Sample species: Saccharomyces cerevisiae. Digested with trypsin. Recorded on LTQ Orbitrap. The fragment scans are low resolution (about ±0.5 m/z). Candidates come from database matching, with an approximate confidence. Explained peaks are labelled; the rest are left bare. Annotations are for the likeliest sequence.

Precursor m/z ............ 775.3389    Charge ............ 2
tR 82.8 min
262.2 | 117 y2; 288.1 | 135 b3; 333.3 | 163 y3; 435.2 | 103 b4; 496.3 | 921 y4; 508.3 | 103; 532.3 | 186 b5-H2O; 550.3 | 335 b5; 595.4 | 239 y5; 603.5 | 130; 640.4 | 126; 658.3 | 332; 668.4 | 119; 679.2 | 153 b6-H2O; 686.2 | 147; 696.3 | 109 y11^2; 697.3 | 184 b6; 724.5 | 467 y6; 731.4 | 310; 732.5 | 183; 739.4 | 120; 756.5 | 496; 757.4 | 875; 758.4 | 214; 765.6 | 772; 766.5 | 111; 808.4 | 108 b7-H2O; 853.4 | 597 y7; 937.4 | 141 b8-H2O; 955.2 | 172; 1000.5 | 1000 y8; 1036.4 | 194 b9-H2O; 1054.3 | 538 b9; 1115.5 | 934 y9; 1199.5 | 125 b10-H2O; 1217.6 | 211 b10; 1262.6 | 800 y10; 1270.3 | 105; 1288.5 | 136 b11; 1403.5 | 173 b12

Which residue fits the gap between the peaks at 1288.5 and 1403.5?
Measured gap 115.0 versus residue mass 115.0: a match to aspartate (D).

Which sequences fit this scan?
TGEFDFEEVYADK, 0.99

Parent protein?
Protein transport protein SEC9 (SEC9, P40357), residues 325 to 337.

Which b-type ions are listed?
b3, b4, b5, b6, b9, b10, b11 and b12.